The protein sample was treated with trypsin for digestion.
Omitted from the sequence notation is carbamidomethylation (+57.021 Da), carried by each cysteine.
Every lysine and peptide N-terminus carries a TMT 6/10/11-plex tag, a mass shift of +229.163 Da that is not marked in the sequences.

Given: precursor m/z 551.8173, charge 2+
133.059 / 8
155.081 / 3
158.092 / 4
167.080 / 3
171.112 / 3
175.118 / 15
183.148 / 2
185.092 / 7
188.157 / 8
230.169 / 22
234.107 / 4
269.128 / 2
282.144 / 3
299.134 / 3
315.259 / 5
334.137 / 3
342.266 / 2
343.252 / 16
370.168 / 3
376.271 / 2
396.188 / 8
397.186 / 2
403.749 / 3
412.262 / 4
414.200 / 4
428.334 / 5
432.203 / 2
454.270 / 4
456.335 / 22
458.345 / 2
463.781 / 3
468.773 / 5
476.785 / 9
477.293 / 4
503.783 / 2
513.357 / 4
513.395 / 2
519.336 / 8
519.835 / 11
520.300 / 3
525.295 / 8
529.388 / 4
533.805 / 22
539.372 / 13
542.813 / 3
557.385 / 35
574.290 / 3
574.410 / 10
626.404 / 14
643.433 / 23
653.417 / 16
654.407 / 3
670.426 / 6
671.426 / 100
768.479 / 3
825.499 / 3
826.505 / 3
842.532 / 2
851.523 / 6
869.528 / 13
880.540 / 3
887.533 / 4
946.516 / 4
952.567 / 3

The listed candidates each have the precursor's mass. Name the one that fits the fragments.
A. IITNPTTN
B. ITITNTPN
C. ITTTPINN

A
Matched fragment ions of the b and y series: 9 for A, 3 for B and 2 for C.

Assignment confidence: firm, 99%
Fragment ions: b4 at 671.426; b3 at 557.385; a4 at 643.433; b2 at 456.335; tag ion at 230.169; b4-18 at 653.417; b1 at 343.252; b3-18 at 539.372; b6 at 869.528; y1 at 133.059; b6-18 at 851.523; a1 at 315.259; y2 at 234.107; y4-18 at 414.200; a3 at 529.388; precursor-18^2 at 542.813; b5 at 768.479; b4-17 at 654.407; b7-18 at 952.567; y4 at 432.203